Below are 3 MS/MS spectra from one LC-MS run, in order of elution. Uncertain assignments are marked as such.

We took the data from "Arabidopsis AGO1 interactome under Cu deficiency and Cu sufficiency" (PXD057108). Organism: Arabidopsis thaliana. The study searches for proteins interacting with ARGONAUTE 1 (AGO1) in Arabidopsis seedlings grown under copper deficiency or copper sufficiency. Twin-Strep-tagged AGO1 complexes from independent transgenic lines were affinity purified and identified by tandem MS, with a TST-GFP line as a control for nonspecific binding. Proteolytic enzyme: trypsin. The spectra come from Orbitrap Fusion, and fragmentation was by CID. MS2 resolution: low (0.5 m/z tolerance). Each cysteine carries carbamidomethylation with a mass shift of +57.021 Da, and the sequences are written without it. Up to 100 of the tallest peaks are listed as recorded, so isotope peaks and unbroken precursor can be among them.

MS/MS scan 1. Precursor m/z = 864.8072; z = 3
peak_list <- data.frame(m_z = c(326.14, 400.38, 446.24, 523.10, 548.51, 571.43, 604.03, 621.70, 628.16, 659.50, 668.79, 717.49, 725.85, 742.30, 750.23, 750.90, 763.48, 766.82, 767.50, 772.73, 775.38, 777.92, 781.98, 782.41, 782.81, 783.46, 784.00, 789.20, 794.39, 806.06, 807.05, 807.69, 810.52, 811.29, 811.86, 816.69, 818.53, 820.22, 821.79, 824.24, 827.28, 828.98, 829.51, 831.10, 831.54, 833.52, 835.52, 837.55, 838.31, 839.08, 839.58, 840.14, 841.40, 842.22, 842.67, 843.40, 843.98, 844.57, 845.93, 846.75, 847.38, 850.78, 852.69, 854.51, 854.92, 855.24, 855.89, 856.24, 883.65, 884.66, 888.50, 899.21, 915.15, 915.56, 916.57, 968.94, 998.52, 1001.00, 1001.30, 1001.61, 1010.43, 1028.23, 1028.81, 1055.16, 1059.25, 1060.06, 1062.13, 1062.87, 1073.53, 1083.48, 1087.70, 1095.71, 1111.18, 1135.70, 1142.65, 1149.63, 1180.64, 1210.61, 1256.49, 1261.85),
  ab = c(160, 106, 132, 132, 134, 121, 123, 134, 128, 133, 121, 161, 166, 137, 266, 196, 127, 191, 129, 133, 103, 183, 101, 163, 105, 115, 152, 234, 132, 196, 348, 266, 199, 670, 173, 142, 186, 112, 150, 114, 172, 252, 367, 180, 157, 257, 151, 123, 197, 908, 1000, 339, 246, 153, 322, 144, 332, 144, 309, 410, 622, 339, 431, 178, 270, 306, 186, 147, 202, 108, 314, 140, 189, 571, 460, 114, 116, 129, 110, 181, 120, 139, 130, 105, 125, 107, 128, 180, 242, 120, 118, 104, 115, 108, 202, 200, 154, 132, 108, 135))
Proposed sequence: IKLAHYQIQQILNLPEENPSSR via the M+1 peak 0.90
Calculated monoisotopic mass: 2590.3867 Da
Intensity explained: 15%
Bond coverage: 9 of 21
Observed mass: 2591.400 Da (M+1 peak)
Matched peaks: y4 at 446.24; y7 at 818.53; y8 at 915.56; y10 at 1142.65; y18^2 at 1083.48; b7 at 854.51; b9 at 1095.71; b9^2 at 548.51; b11^2 at 668.79; b13^2 at 782.41; b14^2 at 839.08; b18^2 at 1073.53

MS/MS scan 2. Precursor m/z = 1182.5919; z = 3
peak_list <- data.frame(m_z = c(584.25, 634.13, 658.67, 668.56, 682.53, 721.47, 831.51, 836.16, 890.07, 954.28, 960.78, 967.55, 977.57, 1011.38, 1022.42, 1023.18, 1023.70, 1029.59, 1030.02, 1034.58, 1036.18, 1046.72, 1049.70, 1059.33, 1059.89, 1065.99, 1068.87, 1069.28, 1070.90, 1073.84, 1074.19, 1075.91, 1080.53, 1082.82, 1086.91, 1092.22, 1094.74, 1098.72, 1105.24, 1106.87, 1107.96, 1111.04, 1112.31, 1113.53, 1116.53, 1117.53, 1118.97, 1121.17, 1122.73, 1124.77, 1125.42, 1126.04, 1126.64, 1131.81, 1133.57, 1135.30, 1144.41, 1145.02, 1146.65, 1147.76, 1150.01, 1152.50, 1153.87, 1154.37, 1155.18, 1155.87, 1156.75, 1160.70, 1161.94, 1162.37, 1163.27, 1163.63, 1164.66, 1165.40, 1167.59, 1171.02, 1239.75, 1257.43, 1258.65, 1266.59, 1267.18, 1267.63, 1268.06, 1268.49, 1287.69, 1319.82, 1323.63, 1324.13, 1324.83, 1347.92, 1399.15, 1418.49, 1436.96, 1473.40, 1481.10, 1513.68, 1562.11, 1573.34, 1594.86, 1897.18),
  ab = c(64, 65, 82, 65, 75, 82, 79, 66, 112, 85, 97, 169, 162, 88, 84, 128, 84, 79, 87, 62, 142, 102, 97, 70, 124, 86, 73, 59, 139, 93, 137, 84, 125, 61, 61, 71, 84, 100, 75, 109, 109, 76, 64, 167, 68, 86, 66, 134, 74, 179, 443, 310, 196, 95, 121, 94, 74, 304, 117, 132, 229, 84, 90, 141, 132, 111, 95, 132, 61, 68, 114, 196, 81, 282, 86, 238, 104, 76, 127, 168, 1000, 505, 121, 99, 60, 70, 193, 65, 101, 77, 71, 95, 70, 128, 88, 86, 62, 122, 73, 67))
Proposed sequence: LSLSSLGGNAIPQFNIPN[+0.9840]GAGTVAGEHPYGEHPSR 0.65
Observed mass: 3544.754 Da
Matched peaks: y19^2 at 967.55; y24^2 at 1267.18; y25^2 at 1323.63; y29^2 at 1473.40; y31^2 at 1573.34; y34^3 at 1145.02; b34^3 at 1124.77; b25-H2O^2 at 1160.70

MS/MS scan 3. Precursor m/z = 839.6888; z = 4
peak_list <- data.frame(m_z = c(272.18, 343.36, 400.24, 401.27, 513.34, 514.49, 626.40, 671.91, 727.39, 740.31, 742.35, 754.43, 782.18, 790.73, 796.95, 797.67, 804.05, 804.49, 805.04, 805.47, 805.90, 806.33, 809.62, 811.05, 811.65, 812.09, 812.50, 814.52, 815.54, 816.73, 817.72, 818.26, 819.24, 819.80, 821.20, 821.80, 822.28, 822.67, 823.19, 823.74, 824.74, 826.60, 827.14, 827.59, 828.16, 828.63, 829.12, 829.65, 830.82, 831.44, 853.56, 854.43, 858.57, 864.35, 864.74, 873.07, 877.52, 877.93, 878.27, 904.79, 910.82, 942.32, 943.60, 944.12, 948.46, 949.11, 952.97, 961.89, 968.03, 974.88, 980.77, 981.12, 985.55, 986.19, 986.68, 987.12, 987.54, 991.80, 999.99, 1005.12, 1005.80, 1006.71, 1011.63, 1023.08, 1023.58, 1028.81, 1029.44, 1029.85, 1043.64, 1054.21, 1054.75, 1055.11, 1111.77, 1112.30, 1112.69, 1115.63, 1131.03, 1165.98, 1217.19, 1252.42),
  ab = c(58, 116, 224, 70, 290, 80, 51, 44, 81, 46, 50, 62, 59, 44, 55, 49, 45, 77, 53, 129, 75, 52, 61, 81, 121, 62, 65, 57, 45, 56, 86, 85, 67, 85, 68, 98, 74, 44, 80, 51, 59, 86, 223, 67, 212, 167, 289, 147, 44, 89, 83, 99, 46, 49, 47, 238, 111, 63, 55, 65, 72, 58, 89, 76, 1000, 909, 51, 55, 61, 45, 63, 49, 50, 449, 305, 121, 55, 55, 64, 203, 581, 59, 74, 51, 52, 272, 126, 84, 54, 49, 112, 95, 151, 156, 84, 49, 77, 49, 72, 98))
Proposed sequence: YIDHGAPADQLAEAGLMPSHIAATALNLIGAPR via the M+1 peak 0.75; YIDHGAPADQ[+0.9840]LAEAGLMPSHIAATALNLIGAPR 0.10
Observed mass: 3354.726 Da (M+1 peak)
Matched peaks for the leading candidate: y2 at 272.18; y3 at 343.36; y4 at 400.24; y5 at 513.34; y6 at 626.40; y8 at 853.56; b7 at 754.43; b17^2 at 877.52; b28^3 at 948.46; b29^3 at 986.19; b30^3 at 1005.12; b31^3 or b20-H2O^2 at 1028.81; y4 isotope at 401.27; y5 isotope at 514.49